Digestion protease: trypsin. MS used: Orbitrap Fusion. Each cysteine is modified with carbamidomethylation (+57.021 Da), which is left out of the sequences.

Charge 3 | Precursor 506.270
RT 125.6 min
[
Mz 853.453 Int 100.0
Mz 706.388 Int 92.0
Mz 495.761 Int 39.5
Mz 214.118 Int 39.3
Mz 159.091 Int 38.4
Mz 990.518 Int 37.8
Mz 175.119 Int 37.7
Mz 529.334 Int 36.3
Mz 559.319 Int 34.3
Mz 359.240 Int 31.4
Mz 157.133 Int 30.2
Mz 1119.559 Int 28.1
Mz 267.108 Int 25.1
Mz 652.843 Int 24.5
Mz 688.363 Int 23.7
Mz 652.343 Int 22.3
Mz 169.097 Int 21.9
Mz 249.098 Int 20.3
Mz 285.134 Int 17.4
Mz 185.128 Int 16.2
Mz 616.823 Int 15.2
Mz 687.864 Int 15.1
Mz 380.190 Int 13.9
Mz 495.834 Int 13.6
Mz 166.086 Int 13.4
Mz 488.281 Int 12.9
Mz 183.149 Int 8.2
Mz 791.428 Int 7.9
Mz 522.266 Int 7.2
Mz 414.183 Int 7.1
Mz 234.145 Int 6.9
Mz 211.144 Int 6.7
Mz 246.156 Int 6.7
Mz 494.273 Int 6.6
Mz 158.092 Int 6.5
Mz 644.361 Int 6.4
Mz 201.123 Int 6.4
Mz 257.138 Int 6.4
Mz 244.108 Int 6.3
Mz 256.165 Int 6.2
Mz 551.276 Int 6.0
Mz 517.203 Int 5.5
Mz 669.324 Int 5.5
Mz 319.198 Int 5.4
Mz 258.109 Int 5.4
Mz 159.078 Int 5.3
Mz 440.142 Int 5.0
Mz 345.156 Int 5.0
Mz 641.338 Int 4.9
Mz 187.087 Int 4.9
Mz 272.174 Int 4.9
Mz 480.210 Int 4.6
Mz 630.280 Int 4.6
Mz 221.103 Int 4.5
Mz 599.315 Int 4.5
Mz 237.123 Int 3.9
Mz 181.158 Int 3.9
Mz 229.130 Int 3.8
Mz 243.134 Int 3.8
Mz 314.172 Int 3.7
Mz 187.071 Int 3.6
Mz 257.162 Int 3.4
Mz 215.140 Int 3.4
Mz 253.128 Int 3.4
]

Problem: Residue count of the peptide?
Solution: 14 amino acid residues.

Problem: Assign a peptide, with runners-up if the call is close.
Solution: AAAAIEHFFAELAR (firm, 99%)

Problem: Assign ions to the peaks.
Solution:
* 157.13 = AI-CO internal
* 158.09 = y1-NH3+
* 175.12 = y1+
* 185.13 = AI internal
* 214.12 = b3+
* 215.14 = IE-CO internal
* 229.13 = y2-NH3+
* 243.13 = IE internal
* 246.16 = y2+
* 249.10 = EH-H2O internal
* 256.17 = AAI internal
* 257.14 = HF-CO internal
* 267.11 = EH internal
* 285.13 = HF internal
* 314.17 = AIE internal
* 359.24 = y3+
* 380.19 = IEH internal
* 488.28 = y4+
* 495.76 = y8++
* 551.28 = y9-H2O++
* 559.32 = y5+
* 616.82 = y10++
* 652.34 = y11++
* 652.84 = y11++ M+1
* 687.86 = y12++
* 688.36 = y12++ M+1
* 706.39 = y6+
* 853.45 = y7+
* 990.52 = y8+
* 1119.56 = y9+
Further peaks fit a co-eluting peptide: GDTGWIVFDPLTAK, 3+, precursor 507.26. Ions: y3+ 319.20, b5+ 517.20, y5+ 529.33, y6+ 644.36, y7+ 791.43